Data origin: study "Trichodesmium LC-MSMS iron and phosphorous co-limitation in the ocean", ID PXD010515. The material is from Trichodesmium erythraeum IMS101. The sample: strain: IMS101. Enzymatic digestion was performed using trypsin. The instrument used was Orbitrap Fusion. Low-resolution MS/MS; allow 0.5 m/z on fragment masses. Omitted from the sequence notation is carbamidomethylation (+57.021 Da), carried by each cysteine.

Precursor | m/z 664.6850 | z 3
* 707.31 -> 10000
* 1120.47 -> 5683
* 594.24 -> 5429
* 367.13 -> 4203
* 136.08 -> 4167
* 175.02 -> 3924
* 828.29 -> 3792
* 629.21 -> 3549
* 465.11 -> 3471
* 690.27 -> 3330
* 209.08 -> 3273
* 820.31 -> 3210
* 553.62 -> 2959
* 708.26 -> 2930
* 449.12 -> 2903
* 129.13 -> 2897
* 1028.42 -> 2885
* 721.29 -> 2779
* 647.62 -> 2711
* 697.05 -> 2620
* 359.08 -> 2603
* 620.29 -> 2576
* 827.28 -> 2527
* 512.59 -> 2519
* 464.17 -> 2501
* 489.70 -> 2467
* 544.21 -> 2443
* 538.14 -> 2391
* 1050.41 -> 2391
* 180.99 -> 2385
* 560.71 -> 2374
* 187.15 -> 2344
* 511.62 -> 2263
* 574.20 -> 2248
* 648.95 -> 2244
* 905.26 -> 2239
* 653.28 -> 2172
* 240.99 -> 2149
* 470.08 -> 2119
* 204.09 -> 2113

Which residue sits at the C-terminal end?
Lysine, i.e. K.

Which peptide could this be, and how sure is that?
EENKKQEANTILLNYGK
Conf.: 99%
Alternative assignments: none found

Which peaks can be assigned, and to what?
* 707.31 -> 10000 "y6"
* 1120.47 -> 5683 "unassigned"
* 594.24 -> 5429 "y5"
* 367.13 -> 4203 "y3"
* 136.08 -> 4167 "Imm-Y"
* 175.02 -> 3924 "unassigned"
* 828.29 -> 3792 "unassigned"
* 629.21 -> 3549 "b5"
* 465.11 -> 3471 "unassigned"
* 690.27 -> 3330 "y6-NH3"
* 209.08 -> 3273 "unassigned"
* 820.31 -> 3210 "y7"
* 553.62 -> 2959 "y10++"
* 708.26 -> 2930 "y6 M+1"
* 449.12 -> 2903 "unassigned"
* 129.13 -> 2897 "unassigned"
* 1028.42 -> 2885 "unassigned"
* 721.29 -> 2779 "unassigned"
* 647.62 -> 2711 "unassigned"
* 697.05 -> 2620 "unassigned"
* 359.08 -> 2603 "unassigned"
* 620.29 -> 2576 "unassigned"
* 827.28 -> 2527 "unassigned"
* 512.59 -> 2519 "unassigned"
* 464.17 -> 2501 "y4-NH3"
* 489.70 -> 2467 "unassigned"
* 544.21 -> 2443 "unassigned"
* 538.14 -> 2391 "unassigned"
* 1050.41 -> 2391 "unassigned"
* 180.99 -> 2385 "unassigned"
* 560.71 -> 2374 "unassigned"
* 187.15 -> 2344 "b3++ or y2-NH3"
* 511.62 -> 2263 "unassigned"
* 574.20 -> 2248 "unassigned"
* 648.95 -> 2244 "unassigned"
* 905.26 -> 2239 "unassigned"
* 653.28 -> 2172 "unassigned"
* 240.99 -> 2149 "b2-H2O or y4++"
* 470.08 -> 2119 "b8-H2O++"
* 204.09 -> 2113 "y2"